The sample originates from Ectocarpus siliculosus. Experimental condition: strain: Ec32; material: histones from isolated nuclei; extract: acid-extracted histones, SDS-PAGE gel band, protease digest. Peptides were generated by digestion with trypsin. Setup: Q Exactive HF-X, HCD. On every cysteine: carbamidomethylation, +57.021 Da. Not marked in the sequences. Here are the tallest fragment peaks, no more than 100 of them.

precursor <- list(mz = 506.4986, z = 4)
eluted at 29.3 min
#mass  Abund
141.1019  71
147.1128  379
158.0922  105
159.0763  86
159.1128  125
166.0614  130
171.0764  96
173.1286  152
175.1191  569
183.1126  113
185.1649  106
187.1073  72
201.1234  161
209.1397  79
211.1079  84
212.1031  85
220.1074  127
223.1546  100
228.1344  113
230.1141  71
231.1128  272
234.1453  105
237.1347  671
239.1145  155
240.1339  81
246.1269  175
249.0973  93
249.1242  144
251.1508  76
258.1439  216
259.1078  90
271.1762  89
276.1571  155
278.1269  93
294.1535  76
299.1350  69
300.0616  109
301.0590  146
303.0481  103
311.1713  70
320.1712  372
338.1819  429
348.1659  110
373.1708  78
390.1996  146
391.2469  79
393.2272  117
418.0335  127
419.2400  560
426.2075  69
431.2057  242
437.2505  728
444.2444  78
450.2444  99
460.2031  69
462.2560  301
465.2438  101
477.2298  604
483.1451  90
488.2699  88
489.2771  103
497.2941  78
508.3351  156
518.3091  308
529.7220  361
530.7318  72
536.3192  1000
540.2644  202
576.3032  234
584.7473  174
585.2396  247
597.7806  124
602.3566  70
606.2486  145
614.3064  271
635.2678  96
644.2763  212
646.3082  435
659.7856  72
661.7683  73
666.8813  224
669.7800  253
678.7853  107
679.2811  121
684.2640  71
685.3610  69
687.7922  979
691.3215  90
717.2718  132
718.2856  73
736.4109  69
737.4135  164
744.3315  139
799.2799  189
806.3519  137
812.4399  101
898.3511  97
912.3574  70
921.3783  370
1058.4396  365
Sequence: VHTVVISTQHDDDVSNEK (prob. 99%)
Modifications: none; Calculated mass: 2021.9654 Da; Mass error: -0.1 ppm; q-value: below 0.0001; Organism: Ectocarpus siliculosus
Fragment ions: 536.3192 -> b5; 687.7922 -> y12^2; 437.2505 -> b4; 237.1347 -> b2; 477.2298 -> y4; 338.1819 -> b3; 147.1128 -> y1; 320.1712 -> b3-18; 921.3783 -> y8; 1058.4396 -> y9; 529.7220 -> y9^2; 518.3091 -> b5-18; 585.2396 -> y10-17^2; 576.3032 -> y5; 258.1439 -> y2-18; 644.2763 -> y11^2; 584.7473 -> y10-18^2; 201.1234 -> internal-TV; 239.1145 -> internal-HT; 276.1571 -> y2; 173.1286 -> internal-TV-28; 390.1996 -> y3; 744.3315 -> y13^2; 806.3519 -> y7; 159.1128 -> internal-VS-28; 679.2811 -> y12-17^2; 183.1126 -> internal-TV-18; 678.7853 -> y12-18^2; 635.2678 -> y11-18^2; 691.3215 -> y6; 483.1451 -> internal-HDDD; 209.1397 -> a2; 373.1708 -> y3-17; 187.1073 -> internal-VS; 230.1141 -> y4-18^2; 460.2031 -> y4-17